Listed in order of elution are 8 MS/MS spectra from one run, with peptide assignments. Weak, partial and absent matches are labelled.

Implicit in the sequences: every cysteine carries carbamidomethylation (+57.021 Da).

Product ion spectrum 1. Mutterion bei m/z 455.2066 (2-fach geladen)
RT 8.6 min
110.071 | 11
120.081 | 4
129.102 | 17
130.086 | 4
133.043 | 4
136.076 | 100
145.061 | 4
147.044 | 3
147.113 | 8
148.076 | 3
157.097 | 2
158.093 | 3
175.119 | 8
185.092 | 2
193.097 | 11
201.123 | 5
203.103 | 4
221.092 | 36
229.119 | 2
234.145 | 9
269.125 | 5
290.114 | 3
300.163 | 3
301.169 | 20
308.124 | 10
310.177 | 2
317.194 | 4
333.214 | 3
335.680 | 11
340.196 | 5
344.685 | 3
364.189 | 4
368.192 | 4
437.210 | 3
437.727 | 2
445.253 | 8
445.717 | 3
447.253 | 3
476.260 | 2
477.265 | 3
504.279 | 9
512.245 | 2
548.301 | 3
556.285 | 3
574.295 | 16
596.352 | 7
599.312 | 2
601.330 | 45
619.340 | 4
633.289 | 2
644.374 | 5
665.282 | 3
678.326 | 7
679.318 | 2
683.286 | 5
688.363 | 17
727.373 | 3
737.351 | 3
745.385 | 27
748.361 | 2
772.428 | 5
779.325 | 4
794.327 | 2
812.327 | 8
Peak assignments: {"175.119": "y1", "317.194": "y3", "445.253": "y4", "574.295": "y5", "737.351": "y6", "158.093": "y1-NH3", "556.285": "y5-H2O", "145.061": "a2", "308.124": "a3", "136.076": "imm. Y"}
Assignment: DGYEQAAR (prob. 85%); or something else (prob. 15%)
Observed mass: 908.399 Da

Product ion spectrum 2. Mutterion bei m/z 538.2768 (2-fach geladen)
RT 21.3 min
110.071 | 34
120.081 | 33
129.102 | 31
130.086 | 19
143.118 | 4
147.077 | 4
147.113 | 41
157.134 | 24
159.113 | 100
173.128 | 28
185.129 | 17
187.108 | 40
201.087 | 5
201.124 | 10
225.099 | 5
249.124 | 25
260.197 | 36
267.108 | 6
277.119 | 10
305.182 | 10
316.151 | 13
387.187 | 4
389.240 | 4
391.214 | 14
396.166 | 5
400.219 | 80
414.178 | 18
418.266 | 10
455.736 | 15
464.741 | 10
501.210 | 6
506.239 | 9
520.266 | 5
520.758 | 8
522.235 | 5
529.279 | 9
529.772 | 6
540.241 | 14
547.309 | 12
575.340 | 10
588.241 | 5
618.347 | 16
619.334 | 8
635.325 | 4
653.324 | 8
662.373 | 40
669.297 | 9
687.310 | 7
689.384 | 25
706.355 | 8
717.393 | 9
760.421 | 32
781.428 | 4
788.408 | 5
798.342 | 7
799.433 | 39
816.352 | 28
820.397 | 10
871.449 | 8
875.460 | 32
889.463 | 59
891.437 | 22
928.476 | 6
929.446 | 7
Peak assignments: {"147.113": "y1", "260.197": "y2", "389.240": "y3", "575.340": "y5", "662.373": "y6", "799.433": "y7", "400.219": "y7++", "928.476": "y8", "464.741": "y8++", "277.119": "b2", "414.178": "b3", "501.210": "b4", "588.241": "b5", "687.310": "b6", "816.352": "b7", "929.446": "b8", "129.102": "y1-H2O", "130.086": "y1-NH3", "781.428": "y7-H2O", "391.214": "y7-H2O++", "455.736": "y8-H2O++", "396.166": "b3-H2O", "669.297": "b6-H2O", "798.342": "b7-H2O", "249.124": "a2", "159.113": "int SV-CO", "187.108": "int SV", "225.099": "int HS", "267.108": "int EH", "316.151": "int SVE", "110.071": "imm. H", "120.081": "imm. F"}
Assignment: FEHSSVELK (prob. 99%)
Observed mass: 1074.539 Da

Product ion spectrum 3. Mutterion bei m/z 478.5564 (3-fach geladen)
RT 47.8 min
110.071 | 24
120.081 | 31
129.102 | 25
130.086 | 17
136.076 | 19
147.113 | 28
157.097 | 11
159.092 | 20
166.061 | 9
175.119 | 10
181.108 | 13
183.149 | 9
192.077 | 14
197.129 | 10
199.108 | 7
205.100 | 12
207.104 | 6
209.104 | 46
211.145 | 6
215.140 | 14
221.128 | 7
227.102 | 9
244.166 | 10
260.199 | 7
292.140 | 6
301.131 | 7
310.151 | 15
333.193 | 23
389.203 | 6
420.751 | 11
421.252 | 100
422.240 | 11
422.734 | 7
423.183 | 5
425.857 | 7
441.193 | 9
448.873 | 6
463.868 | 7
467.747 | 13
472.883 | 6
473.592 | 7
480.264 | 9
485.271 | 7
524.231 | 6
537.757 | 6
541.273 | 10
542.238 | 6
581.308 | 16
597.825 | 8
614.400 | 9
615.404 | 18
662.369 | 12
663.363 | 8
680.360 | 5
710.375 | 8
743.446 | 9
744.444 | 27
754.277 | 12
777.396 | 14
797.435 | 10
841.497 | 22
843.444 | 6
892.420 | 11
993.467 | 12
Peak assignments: {"147.113": "y1", "333.193": "y2", "480.264": "y3", "581.308": "y4", "777.396": "y6", "389.203": "y6++", "892.420": "y7", "993.467": "y8", "209.104": "b2", "310.151": "b3", "441.193": "b4", "542.238": "b5", "754.277": "b7", "129.102": "y1-H2O", "130.086": "y1-NH3", "662.369": "y5-H2O", "292.140": "b3-H2O", "423.183": "b4-H2O", "524.231": "b5-H2O", "181.108": "a2", "472.883": "prec-NH3+++", "110.071": "imm. H", "120.081": "imm. F", "159.092": "imm. W"}
Assignment: AHTMTDD(-18.01)VTFWK (prob. 75%); or AHTMTD(-18.01)DVTFWK (prob. 10%); or something else (prob. 15%)
Localization is not certain.
Observed mass: 1432.647 Da

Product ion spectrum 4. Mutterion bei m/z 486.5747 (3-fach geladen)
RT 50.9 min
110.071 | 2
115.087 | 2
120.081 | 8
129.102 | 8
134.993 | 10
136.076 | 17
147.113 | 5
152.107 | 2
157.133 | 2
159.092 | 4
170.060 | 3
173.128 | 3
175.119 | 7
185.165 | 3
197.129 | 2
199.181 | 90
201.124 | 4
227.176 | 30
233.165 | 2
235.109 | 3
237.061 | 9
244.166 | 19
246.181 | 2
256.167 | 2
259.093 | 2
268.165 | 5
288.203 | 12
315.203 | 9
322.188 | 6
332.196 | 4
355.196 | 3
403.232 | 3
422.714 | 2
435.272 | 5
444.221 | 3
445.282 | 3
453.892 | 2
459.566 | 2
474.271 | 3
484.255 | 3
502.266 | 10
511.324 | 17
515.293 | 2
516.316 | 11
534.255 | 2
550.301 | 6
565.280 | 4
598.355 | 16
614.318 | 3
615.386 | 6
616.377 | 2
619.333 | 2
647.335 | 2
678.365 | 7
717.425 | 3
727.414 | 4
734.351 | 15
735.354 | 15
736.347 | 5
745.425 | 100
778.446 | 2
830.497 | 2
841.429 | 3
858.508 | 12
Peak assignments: {"175.119": "y1", "322.188": "y2", "435.272": "y3", "550.301": "y4", "534.255": "b4", "647.335": "b5", "120.081": "imm. F"}
Assignment: KFEELNM(+15.99)DLFR (prob. 85%); or something else (prob. 15%)
Observed mass: 1456.702 Da

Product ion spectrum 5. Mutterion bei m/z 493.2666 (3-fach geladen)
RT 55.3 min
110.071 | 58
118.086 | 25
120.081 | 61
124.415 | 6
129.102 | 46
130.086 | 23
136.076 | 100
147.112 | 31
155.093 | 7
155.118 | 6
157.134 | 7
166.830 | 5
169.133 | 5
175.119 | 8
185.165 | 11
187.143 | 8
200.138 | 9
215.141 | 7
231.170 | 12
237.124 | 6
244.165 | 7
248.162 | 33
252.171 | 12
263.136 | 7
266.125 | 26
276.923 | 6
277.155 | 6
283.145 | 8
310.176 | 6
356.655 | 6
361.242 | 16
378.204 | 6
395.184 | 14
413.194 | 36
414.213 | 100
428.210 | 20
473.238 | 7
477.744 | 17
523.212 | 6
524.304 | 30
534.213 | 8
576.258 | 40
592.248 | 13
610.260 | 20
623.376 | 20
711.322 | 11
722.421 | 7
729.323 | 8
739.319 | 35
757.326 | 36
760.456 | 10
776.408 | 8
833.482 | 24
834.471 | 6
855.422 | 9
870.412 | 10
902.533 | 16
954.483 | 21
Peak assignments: {"147.112": "y1", "248.162": "y2", "361.242": "y3", "524.304": "y4", "623.376": "y5", "902.533": "y8", "266.125": "b2", "413.194": "b3", "576.258": "b4", "855.422": "b7", "428.210": "b7++", "954.483": "b8", "477.744": "b8++", "129.102": "y1-H2O", "130.086": "y1-NH3", "395.184": "b3-H2O", "739.319": "b6-NH3", "187.143": "int LT-CO", "215.141": "int LT", "263.136": "int VY", "277.155": "int YL", "378.204": "int YLT", "110.071": "imm. H", "120.081": "imm. F", "136.076": "imm. Y"}
Assignment: HQFYPT(-18.01)VVYLTK (prob. 85%); or something else (prob. 15%)
Observed mass: 1476.778 Da

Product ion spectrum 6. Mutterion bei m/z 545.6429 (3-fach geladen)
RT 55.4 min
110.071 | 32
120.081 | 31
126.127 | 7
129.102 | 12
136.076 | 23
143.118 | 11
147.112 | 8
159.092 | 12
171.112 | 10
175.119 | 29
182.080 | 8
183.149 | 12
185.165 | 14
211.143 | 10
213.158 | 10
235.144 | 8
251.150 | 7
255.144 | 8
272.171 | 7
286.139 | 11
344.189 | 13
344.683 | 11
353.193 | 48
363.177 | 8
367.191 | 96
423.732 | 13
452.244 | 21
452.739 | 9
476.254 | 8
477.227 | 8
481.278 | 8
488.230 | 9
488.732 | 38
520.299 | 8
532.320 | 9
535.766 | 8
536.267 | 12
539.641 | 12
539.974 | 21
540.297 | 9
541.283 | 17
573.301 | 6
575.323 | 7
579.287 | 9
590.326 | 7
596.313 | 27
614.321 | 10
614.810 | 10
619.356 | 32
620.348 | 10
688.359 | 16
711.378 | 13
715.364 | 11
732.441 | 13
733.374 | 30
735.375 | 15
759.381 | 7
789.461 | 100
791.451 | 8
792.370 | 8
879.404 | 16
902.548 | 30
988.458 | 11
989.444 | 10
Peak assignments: {"175.119": "y1", "272.171": "y2", "532.320": "y4", "619.356": "y5", "732.441": "y6", "789.461": "y7", "902.548": "y8", "596.313": "b5", "733.374": "b6", "367.191": "b6++", "423.732": "b7++", "452.244": "b8++", "255.144": "y2-NH3", "579.287": "b5-NH3", "715.364": "b6-H2O", "539.641": "prec-H2O+++", "143.118": "int IG-CO", "171.112": "int IG", "183.149": "int LP-CO", "211.143": "int LP", "251.150": "int HI", "110.071": "imm. H", "120.081": "imm. F", "539.974": "prec-H2O+++ iso1"}
Assignment: RLPNN(+0.98)HIGISFIPR (prob. 70%); or RLPN(+0.98)NHIGISFIPR (prob. 25%)
Localization is not certain.
Observed mass: 1633.907 Da

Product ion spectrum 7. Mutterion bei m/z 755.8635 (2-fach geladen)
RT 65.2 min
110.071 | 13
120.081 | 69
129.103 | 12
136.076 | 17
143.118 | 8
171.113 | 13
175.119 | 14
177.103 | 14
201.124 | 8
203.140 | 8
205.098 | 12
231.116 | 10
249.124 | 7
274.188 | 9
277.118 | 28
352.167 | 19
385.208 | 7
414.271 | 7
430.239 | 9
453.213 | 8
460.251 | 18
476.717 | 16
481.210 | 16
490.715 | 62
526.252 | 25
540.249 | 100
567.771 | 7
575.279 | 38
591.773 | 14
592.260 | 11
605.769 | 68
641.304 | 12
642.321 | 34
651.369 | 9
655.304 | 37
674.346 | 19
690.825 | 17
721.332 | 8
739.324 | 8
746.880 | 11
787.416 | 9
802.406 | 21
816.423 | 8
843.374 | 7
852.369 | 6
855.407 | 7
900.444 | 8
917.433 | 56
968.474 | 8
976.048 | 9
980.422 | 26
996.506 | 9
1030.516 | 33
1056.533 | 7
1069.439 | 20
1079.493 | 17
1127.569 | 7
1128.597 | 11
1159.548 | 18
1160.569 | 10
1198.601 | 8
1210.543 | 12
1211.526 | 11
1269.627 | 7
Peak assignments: {"175.119": "y1", "274.188": "y2", "460.251": "y4", "575.279": "y5", "674.346": "y6", "802.406": "y7", "917.433": "y8", "1030.516": "y9", "1159.548": "y10", "205.098": "b2", "352.167": "b3", "481.210": "b4", "177.103": "a2", "453.213": "a4", "120.081": "imm. F"}
Assignment: GFFEIDQVN(+0.98)GEVR (prob. 99%)
Observed mass: 1509.712 Da

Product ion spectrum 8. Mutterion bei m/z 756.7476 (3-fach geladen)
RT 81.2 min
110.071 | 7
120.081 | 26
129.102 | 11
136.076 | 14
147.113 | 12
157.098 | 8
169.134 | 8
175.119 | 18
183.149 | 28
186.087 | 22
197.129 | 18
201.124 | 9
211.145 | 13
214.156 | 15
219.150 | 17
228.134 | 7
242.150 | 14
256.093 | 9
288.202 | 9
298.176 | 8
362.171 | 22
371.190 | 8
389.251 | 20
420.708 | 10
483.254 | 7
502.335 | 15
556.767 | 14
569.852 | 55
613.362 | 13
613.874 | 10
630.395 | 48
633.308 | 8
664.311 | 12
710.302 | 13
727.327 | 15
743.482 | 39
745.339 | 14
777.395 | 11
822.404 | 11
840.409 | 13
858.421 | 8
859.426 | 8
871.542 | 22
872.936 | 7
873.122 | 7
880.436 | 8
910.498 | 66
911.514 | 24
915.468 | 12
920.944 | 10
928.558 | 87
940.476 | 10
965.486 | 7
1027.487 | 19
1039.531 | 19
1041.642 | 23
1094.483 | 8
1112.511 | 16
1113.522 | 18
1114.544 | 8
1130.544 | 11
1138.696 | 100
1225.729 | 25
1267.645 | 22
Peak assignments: {"175.119": "y1", "288.202": "y2", "389.251": "y3", "502.335": "y4", "630.395": "y5", "743.482": "y6", "871.542": "y7", "928.558": "y8", "1041.642": "y9", "1138.696": "y10", "569.852": "y10++", "1225.729": "y11", "613.362": "y11++", "242.150": "b2", "371.190": "b3", "745.339": "b7", "858.421": "b8", "1130.544": "b11", "727.327": "b7-H2O", "840.409": "b8-H2O", "214.156": "a2", "183.149": "int PL-CO", "186.087": "int GQ", "211.145": "int PL", "298.176": "int SPL", "859.426": "b8 iso1"}
Assignment: QLEN(+0.98)GTTLGQSPLGQIQLTIR (prob. 90%)
Observed mass: 2267.221 Da

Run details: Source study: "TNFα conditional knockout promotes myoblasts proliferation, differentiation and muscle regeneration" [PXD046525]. The sample was obtained from Mus musculus. Sample details: material: primary myoblasts; genotype: floxed control (Tnf flox); time: 2 days differentiation; extract: cytoplasmic protein fraction. The enzyme used for digestion was trypsin. How were the spectra acquired? On Orbitrap Exploris 480, using HCD.